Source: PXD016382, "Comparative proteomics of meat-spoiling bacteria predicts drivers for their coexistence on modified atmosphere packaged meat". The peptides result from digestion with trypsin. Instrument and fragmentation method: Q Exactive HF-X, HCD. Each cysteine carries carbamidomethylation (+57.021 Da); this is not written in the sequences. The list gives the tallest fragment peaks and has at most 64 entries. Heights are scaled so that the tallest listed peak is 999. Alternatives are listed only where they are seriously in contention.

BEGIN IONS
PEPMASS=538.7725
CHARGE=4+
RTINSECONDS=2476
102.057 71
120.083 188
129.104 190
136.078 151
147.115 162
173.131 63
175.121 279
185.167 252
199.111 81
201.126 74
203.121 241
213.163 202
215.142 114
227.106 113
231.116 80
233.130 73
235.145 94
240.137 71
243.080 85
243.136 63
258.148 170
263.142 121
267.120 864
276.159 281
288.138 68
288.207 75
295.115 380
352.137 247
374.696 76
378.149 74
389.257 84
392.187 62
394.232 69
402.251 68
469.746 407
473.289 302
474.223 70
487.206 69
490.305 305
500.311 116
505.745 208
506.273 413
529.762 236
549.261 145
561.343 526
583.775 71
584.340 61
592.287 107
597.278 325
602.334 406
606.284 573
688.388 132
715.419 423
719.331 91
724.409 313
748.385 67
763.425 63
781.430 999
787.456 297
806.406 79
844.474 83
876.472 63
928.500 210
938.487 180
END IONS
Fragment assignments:
imm(E): 102.057
imm(F): 120.083
y1: 175.121
b4-NH3++: 240.137
y2: 288.207
b6++: 374.696
y3: 402.251
y4: 473.289
b8++: 505.745
b9++: 549.261
b10-H2O++: 597.278
y5: 602.334
b10++: 606.284
y6: 715.419
b12++: 719.331
b6: 748.385
First choice: RPIEDHFDSNPELEANLR
Estimated confidence: 99%
Modifications: none
Monoisotopic mass: 2151.0345 Da
Source protein: UTP--glucose-1-phosphate uridylyltransferase (galU, A0AAW9JYN3)
Organism: Carnobacterium maltaromaticum
Observed mass: 2151.061 Da
Order taken from the database: R1-H6, F7-D8, P11-E12